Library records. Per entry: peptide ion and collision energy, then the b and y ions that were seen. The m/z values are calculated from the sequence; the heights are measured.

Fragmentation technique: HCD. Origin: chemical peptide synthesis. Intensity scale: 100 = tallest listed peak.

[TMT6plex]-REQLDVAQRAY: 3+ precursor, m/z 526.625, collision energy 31
[182.081,10%] (y1)
[253.118,4%] (y2)
[258.161,6%] (b2^2)
[322.190,6%] (b3^2)
[378.732,4%] (b4^2)
[409.219,4%] (y3)
[436.245,100%] (b5^2)
[485.780,15%] (b6^2)
[515.314,8%] (b2)
[521.298,44%] (b7^2)
[537.278,17%] (y4)
[585.327,19%] (b8^2)
[608.315,46%] (y5)
[643.372,2%] (b3)
[707.383,60%] (y6)
[822.410,29%] (y7)
[871.484,4%] (b5)
[935.495,8%] (y8)
[1041.589,2%] (b7)
[1063.553,6%] (y9)

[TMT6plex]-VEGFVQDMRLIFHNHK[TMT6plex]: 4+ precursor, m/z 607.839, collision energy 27
[257.171,40%] (y2^2)
[314.192,60%] (y3^2)
[329.239,7%] (b1)
[376.276,73%] (y1)
[382.722,13%] (y4^2)
[458.281,7%] (b2)
[475.610,100%] (y9^3)
[513.335,60%] (y2)
[515.303,13%] (b3)
[601.326,13%] (b13^3)
[627.378,27%] (y3)
[639.340,40%] (b14^3)
[646.337,7%] (b9^2)
[662.371,27%] (b4)
[685.026,13%] (b15^3)
[702.879,13%] (b10^2)
[759.421,40%] (b11^2)
[761.440,13%] (b5)
[770.424,7%] (y10^2)
[832.955,87%] (b12^2)
[834.454,20%] (y11^2)
[901.485,53%] (b13^2)
[958.506,27%] (b14^2)
[1004.525,67%] (b7)

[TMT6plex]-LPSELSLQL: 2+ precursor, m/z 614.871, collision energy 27
[132.102,3%] (y1)
[260.160,54%] (y2)
[343.254,14%] (b1)
[373.245,8%] (y3)
[460.277,2%] (y4)
[527.339,5%] (b3)
[656.382,42%] (b4)
[769.466,53%] (b5)
[856.498,100%] (b6)
[969.582,73%] (b7)
[1097.640,4%] (b8)

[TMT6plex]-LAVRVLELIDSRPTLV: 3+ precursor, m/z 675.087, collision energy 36
[231.170,6%] (y2)
[335.234,8%] (b4^2)
[343.254,3%] (b1)
[384.768,1%] (b5^2)
[414.291,3%] (b2)
[429.271,4%] (y4)
[441.310,2%] (b6^2)
[505.832,12%] (b7^2)
[513.360,3%] (b3)
[562.374,6%] (b8^2)
[618.916,8%] (b9^2)
[672.404,60%] (y6)
[676.429,100%] (b10^2)
[719.945,3%] (b11^2)
[787.431,7%] (y7)
[797.996,1%] (b12^2)
[841.004,4%] (y15^2)
[900.515,5%] (y8)
[1013.599,6%] (y9)
[1142.642,3%] (y10)
[1255.726,2%] (y11)
[1354.794,2%] (y12)